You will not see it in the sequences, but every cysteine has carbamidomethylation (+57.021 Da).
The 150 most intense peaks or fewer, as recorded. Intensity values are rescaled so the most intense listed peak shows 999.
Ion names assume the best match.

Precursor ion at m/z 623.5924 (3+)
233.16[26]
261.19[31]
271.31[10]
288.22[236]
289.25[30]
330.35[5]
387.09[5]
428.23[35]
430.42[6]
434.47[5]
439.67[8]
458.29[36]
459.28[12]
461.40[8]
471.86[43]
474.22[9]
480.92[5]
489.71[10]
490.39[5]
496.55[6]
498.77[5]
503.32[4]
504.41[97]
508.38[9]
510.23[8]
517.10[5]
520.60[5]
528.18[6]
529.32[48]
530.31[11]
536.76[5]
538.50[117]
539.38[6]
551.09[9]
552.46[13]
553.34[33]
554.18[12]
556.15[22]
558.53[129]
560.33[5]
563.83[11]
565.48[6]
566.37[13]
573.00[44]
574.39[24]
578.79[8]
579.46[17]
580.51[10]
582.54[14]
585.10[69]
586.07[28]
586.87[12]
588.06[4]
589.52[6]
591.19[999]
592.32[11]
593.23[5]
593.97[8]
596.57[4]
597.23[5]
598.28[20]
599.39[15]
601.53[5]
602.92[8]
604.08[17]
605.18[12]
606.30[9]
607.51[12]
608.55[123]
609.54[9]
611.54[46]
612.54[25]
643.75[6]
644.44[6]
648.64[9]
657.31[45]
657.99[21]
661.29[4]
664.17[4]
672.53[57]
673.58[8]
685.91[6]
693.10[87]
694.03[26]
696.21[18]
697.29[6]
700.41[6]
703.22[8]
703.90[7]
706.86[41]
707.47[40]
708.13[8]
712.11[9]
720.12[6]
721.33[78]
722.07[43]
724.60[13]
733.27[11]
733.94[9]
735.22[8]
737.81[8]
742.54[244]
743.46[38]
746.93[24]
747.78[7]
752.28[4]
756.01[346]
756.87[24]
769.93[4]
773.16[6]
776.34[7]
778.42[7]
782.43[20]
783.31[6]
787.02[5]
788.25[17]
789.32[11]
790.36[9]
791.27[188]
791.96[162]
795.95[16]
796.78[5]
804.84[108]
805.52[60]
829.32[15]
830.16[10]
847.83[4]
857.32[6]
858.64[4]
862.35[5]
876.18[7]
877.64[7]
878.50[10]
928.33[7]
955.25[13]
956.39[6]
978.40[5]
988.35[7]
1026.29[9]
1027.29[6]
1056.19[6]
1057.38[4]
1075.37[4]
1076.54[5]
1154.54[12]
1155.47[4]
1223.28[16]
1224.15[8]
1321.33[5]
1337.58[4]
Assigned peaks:
- 288.22: y2 +IR
- 538.50: y9^2
- 657.31: y11^2 +AS(ph)
- 693.10: y12^2 +A
- 721.33: y13^2 +G
- 804.84: y14^2 +S(ph)
- 261.19: b2 +LF
- 428.23: b3 +S(ph)
- 556.15: b5 +GA
- 791.27: b14^2
- 573.00: y10-H3PO4^2
- 608.55: y11-H3PO4^2
- 672.53: y13-H3PO4^2
- 756.01: y14-H3PO4^2
- 504.41: y14-H3PO4^3
- 458.29: b5-H3PO4
- 742.54: b14-H3PO4^2
- 782.43: b14-H2O^2
- 233.16: a2
- 591.19: prec-H3PO4^3
- 459.28: b5-H3PO4 iso1
ID: LFS(ph)GAAS(ph)PTSSHYDIR
P(correct): 99%
Other candidates: none
Modifications: phosphorylation on S3 and phosphorylation on S7 | Chemical formula: C75H115N21O31P2 | Calculated monoisotopic mass: 1867.7543 Da | Mass error: +0.6 ppm | Intensity explained: 62% | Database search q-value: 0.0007 | Neutral mass: 1867.755 Da

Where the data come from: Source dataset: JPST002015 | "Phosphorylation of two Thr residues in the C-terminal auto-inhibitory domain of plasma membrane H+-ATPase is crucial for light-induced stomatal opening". Species sampled: Arabidopsis thaliana. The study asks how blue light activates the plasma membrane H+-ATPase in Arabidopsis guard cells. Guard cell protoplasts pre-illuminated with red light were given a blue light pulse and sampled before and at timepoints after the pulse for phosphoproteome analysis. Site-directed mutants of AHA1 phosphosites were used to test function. The sample: material: guard cell protoplasts; extract: phosphopeptides (HAMMOC enrichment). Protease used: trypsin. Mass spectrometer used: LTQ Orbitrap. Expect fragment mass errors of up to 0.5 m/z.